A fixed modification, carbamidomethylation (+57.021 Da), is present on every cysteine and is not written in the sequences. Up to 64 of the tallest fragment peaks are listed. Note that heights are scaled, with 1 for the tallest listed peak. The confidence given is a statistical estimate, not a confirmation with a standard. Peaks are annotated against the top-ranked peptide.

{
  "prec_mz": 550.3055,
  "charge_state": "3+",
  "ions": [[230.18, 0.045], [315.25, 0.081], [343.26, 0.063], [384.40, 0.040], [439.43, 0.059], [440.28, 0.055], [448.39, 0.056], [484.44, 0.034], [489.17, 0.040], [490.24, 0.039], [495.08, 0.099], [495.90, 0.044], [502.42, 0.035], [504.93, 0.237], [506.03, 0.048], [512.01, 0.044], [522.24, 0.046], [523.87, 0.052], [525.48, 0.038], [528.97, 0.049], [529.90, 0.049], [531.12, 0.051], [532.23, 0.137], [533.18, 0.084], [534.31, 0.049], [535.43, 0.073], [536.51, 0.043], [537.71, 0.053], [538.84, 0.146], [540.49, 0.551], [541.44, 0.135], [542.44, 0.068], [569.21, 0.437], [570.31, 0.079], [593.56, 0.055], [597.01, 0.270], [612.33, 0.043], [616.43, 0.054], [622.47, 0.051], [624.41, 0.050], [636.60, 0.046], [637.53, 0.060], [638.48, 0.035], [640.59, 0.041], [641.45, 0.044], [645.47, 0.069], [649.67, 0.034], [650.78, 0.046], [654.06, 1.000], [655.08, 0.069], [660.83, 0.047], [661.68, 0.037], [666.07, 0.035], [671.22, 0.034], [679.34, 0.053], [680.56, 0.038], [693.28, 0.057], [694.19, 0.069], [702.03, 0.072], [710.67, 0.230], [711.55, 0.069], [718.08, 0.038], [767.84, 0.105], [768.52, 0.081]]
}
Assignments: y9 2+ (504.93); y10 2+ +A (540.49); y11 2+ +L (597.01); y12 2+ +N (654.06); y13 2+ +I (710.67); b3 +GGD (230.18); b4 +I (343.26); b7 +NLA (641.45); a4 (315.25); y14 2+ or y7 (767.84)
Candidate sequences:
#1 GGDINLALQHLEAAVK, near certain
PTMs: none
Theoretical neutral mass: 1647.8944 Da
Backbone bonds with an ion: 5 of 15
Protein: Uncharacterized protein (A0A8W8LLD9)
Neutral mass: 1647.895 Da
Residues whose order the peaks leave open: G1-D3, L8-K16

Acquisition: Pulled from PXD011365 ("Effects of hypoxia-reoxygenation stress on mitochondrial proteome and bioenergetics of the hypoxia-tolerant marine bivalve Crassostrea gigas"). The sample originates from Magallana gigas. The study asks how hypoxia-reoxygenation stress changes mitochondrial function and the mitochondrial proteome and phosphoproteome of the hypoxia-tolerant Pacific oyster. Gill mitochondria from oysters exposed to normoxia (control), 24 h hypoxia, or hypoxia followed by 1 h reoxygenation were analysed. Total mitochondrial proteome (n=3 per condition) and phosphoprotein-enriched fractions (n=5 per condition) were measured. Conditions of this sample: material: gill mitochondria; extract: phosphoprotein-enriched mitochondrial proteins. The enzyme used for digestion was trypsin. MS2 resolution: low (0.5 m/z tolerance).